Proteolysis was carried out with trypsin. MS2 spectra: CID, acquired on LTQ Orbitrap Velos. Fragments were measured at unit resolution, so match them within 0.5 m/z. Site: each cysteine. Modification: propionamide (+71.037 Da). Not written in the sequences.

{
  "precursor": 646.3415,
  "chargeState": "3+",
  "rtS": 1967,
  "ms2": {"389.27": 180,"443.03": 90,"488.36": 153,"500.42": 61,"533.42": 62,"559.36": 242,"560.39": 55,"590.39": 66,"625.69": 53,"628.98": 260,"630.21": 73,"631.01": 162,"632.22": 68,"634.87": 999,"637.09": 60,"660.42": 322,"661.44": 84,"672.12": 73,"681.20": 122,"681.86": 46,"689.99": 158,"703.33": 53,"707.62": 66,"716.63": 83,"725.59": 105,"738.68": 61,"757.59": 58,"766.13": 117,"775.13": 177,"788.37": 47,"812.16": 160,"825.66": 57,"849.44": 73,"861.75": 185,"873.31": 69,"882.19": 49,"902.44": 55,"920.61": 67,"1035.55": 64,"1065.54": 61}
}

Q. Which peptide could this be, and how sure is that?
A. KSQVFSTAADNQTAVTIR
Chance of being right: 99%
Alternatives: none

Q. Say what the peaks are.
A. [(389.27, "y3"), (488.36, "y4"), (559.36, "y5"), (660.42, "y6"), (631.01, "y12^2"), (861.75, "y16^2"), (590.39, "b5"), (849.44, "b8"), (920.61, "b9"), (1035.55, "b10"), (689.99, "b13^2"), (725.59, "b14^2"), (775.13, "b15^2"), (825.66, "b16^2"), (882.19, "b17^2"), (500.42, "y9-H2O^2"), (716.63, "b14-H2O^2"), (766.13, "b15-H2O^2"), (560.39, "y5 13C"), (661.44, "y6 13C")]

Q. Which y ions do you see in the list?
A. y3, y4, y5, y6, y12 and y16.